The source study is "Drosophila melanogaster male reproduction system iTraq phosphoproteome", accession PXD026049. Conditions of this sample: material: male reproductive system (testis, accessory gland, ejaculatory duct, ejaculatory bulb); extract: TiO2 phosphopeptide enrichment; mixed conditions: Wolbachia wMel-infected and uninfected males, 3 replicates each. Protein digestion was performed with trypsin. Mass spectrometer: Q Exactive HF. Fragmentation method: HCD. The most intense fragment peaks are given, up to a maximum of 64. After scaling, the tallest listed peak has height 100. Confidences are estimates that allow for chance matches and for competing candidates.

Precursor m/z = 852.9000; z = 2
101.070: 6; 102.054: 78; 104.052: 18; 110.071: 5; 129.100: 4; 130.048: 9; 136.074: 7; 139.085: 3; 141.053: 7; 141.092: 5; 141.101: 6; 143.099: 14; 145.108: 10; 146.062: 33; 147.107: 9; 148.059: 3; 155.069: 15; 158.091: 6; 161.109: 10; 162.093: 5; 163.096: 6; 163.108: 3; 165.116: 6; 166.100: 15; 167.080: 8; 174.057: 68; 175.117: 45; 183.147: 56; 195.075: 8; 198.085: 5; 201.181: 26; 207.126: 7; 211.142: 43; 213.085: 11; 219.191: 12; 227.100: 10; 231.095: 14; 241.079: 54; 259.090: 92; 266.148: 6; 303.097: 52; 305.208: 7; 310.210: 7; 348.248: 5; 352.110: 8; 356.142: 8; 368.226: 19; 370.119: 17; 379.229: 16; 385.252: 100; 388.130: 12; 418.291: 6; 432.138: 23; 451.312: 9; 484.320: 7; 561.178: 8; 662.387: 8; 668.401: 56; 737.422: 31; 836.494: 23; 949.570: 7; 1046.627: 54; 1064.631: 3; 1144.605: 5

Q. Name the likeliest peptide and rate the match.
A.
1. (+42.01)-MEEEPLVS(+79.97)PSVPIR	99%

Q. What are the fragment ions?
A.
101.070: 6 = none; 102.054: 78 = imm. E; 104.052: 18 = imm. M; 110.071: 5 = none; 129.100: 4 = none; 130.048: 9 = none; 136.074: 7 = none; 139.085: 3 = none; 141.053: 7 = none; 141.092: 5 = none; 141.101: 6 = none; 143.099: 14 = none; 145.108: 10 = none; 146.062: 33 = a1; 147.107: 9 = none; 148.059: 3 = none; 155.069: 15 = none; 158.091: 6 = y1-17; 161.109: 10 = none; 162.093: 5 = none; 163.096: 6 = none; 163.108: 3 = none; 165.116: 6 = none; 166.100: 15 = none; 167.080: 8 = none; 174.057: 68 = b1; 175.117: 45 = y1; 183.147: 56 = internal PL-28; 195.075: 8 = none; 198.085: 5 = none; 201.181: 26 = none; 207.126: 7 = none; 211.142: 43 = internal PL; 213.085: 11 = none; 219.191: 12 = none; 227.100: 10 = internal EP; 231.095: 14 = internal EE-28; 241.079: 54 = internal EE-18; 259.090: 92 = internal EE; 266.148: 6 = none; 303.097: 52 = b2; 305.208: 7 = none; 310.210: 7 = internal PLV; 348.248: 5 = none; 352.110: 8 = none; 356.142: 8 = internal EEP; 368.226: 19 = y3-17; 370.119: 17 = internal EEE-18; 379.229: 16 = none; 385.252: 100 = y3; 388.130: 12 = internal EEE; 418.291: 6 = none; 432.138: 23 = b3; 451.312: 9 = none; 484.320: 7 = y4; 561.178: 8 = b4; 662.387: 8 = none; 668.401: 56 = y6; 737.422: 31 = y7-98; 836.494: 23 = y8-98; 949.570: 7 = y9-98; 1046.627: 54 = y10-98; 1064.631: 3 = none; 1144.605: 5 = y10

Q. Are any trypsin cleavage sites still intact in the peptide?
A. No, none.

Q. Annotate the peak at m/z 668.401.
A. m/z 668.401, ion y6, the last 6 residues (PSVPIR), charge 1+.

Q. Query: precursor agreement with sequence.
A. That is an error of +0.8 ppm, since the calculated m/z is 852.8993.